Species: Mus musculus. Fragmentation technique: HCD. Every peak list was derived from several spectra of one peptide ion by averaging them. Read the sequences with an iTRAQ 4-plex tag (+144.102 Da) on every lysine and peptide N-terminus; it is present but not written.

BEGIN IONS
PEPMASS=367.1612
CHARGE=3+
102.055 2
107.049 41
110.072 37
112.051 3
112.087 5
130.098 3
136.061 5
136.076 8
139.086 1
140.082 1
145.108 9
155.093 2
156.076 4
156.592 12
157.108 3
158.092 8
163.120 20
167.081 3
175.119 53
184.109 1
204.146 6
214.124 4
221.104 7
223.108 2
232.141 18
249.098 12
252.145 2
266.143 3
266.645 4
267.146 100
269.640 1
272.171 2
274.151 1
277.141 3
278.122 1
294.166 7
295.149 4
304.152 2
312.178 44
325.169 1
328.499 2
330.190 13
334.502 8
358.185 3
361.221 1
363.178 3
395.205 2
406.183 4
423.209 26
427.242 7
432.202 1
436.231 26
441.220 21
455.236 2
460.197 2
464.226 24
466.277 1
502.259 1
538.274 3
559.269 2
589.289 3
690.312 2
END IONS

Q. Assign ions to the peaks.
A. 175.12 [y1] | 312.18 [y2] | 110.07 [H immonium] | 423.21 [y3-H2O] | 464.23 [b3-H3PO4] | 441.22 [y3] | 232.14 [b1] | 156.59 [y2 2+] | 145.11 [cleaved tag] | 158.09 [y1-NH3] | 334.50 [prec-H3PO4 3+] | 136.08 [Y immonium] | 294.17 [y2-H2O] | 204.15 [a1] | 112.09 [R-NH3 immonium] | 295.15 [y2-NH3] | 538.27 [y4] | 157.11 [y1-H2O] | 304.15 [y5-H3PO4 2+] | 395.21 [b2] | 102.06 [E immonium] | 269.64 [y4 2+]

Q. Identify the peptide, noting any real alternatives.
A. SYS[Phospho]PEHR, probability 99%

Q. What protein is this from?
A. Elongin-A (Eloa, Q8CB77), residues 123 to 129.

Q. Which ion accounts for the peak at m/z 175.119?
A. m/z 175.119 = y1; the last residue (R), charge 1+.